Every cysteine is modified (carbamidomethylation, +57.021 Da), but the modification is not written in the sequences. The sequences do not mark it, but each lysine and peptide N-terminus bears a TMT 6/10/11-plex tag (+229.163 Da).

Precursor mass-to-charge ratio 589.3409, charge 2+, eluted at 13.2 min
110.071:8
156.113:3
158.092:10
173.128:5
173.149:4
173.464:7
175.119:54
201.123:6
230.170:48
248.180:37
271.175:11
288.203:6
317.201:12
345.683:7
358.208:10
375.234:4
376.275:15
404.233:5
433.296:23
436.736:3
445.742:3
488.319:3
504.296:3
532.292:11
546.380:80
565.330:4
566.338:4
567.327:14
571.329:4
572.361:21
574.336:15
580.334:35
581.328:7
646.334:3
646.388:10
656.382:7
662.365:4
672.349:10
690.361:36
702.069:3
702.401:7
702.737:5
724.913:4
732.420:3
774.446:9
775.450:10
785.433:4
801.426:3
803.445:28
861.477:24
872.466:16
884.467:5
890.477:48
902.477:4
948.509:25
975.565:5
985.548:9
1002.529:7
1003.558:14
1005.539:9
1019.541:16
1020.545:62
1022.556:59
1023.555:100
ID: SSQGTLSLR
Conf.: 99%
Other candidates: none found
Modifications: only the fixed ones
Elemental formula: C46[13C]4H89N14[15N]O17
Intensity explained: 42%
Cleavages seen: 7 of 8
Protein match: Eukaryotic translation initiation factor 3 subunit H (CTHT_0031570, G0S4M8)
Observed mass: 1176.667 Da
Residues the ladder does not order: G4-T5
Peak assignments:
110.071:8 "none"
156.113:3 "none"
158.092:10 "y(1)-NH3"
173.128:5 "none"
173.149:4 "none"
173.464:7 "none"
175.119:54 "y(1)"
201.123:6 "none"
230.170:48 "tag ion"
248.180:37 "none"
271.175:11 "y(2)-NH3"
288.203:6 "y(2)"
317.201:12 "b(1)"
345.683:7 "none"
358.208:10 "y(3)-NH3"
375.234:4 "y(3)"
376.275:15 "none"
404.233:5 "b(2)"
433.296:23 "none"
436.736:3 "none"
445.742:3 "none"
488.319:3 "y(4)"
504.296:3 "a(3)"
532.292:11 "b(3)"
546.380:80 "none"
565.330:4 "none"
566.338:4 "none"
567.327:14 "none"
571.329:4 "none"
572.361:21 "none"
574.336:15 "none"
580.334:35 "prec-H2O 2+"
581.328:7 "none"
646.334:3 "none"
646.388:10 "y(6)"
656.382:7 "none"
662.365:4 "a(5)"
672.349:10 "b(5)-H2O"
690.361:36 "b(5)"
702.069:3 "none"
702.401:7 "none"
702.737:5 "none"
724.913:4 "none"
732.420:3 "none"
774.446:9 "y(7)"
775.450:10 "a(6)"
785.433:4 "b(6)-H2O"
801.426:3 "none"
803.445:28 "b(6)"
861.477:24 "y(8)"
872.466:16 "b(7)-H2O"
884.467:5 "none"
890.477:48 "b(7)"
902.477:4 "none"
948.509:25 "none"
975.565:5 "a(8)"
985.548:9 "b(8)-H2O"
1002.529:7 "none"
1003.558:14 "b(8)"
1005.539:9 "none"
1019.541:16 "none"
1020.545:62 "none"
1022.556:59 "none"
1023.555:100 "none"

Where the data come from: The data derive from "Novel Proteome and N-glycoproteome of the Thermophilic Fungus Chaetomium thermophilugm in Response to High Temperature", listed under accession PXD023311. Sample organism: Thermochaetoides thermophila. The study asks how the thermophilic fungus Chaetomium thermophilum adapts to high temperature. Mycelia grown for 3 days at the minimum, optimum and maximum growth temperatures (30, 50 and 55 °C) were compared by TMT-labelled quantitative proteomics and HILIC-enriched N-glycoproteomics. Experimental condition: strain: CGMCC 3.17990; material: mycelium; medium: CCM medium; time: 3 days growth; temperature: 30, 50 and 55 °C mixed in one TMT set; fraction: 16. Proteins were subjected to digestion with trypsin. MS2 spectra: HCD, acquired on Q Exactive Plus.